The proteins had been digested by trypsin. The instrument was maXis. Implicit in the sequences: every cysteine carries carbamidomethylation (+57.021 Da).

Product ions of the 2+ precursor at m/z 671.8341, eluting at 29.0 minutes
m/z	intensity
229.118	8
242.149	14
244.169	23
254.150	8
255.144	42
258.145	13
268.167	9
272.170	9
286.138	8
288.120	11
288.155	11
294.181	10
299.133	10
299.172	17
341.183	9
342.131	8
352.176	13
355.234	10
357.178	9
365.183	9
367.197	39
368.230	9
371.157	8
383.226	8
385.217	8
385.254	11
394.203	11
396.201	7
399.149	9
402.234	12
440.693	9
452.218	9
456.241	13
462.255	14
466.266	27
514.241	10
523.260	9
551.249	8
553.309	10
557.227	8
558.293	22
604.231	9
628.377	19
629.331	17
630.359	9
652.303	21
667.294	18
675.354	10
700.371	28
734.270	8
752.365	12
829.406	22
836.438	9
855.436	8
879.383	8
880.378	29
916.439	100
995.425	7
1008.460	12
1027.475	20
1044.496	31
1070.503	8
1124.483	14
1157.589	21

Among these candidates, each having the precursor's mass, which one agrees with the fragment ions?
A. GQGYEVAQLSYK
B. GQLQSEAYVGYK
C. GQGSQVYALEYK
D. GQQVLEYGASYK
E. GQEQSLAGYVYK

The answer is GQLQSEAYVGYK, option B. Ion types: b and y; matched: 1 for A, 9 for B, 1 for C, 1 for D and 3 for E.

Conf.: 0.99
Matched peaks: internal SEA 288.120 | b3 299.172 | y3 367.197 | y4 466.266 | y9-NH3++ 514.241 | y5 629.331 | y6 700.371 | y7 829.406 | y8 916.439 | y9-NH3 1027.475 | y9 1044.496 | y10 1157.589